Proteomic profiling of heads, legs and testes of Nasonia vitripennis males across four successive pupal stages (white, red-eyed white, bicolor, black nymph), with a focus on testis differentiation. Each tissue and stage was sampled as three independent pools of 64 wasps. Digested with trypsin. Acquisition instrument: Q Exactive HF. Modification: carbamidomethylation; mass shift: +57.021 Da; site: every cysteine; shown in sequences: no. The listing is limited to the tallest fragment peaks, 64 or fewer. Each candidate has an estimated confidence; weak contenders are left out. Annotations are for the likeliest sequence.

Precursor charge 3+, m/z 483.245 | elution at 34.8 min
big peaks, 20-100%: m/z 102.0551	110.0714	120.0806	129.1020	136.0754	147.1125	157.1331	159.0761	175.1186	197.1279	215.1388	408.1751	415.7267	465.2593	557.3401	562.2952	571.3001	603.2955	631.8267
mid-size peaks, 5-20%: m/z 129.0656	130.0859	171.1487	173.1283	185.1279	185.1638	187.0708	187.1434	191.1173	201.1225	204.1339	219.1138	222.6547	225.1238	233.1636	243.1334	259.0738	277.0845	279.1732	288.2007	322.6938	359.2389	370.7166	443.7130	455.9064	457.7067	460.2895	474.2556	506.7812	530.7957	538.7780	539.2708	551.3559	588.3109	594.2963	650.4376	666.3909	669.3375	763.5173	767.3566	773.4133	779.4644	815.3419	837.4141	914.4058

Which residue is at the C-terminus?
Arginine (R)

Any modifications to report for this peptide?
Yes, specifically oxidation on M4.

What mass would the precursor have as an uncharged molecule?
From (m/z − 1.00728) × 3 we get 1446.713 Da.

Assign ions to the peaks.
y1 +R = 175.1186, y3++ +LR = 222.6547, y5++ +AE = 322.6938, y6 +E = 773.4133, y7++ +G = 415.7267, y8++ +V = 465.2593, y9++ +M(+15.99) = 538.7780, y10++ +E = 603.2955, b2 +EI = 243.1334, y9-CH4SO++ = 506.7812, y10-CH4SO++ = 571.3001, y10-H2O++ = 594.2963, b2-H2O = 225.1238, a1 = 102.0551, a2 = 215.1388

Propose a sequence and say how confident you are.
EIEM(+15.99)VGEAELRR - 0.99

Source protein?
Bifunctional glutamate/proline--tRNA ligase (A0A7M7QFY7), residues 676 to 687.

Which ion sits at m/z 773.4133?
m/z 773.4133 = y6; the last 6 residues (EAELRR), charge 1+.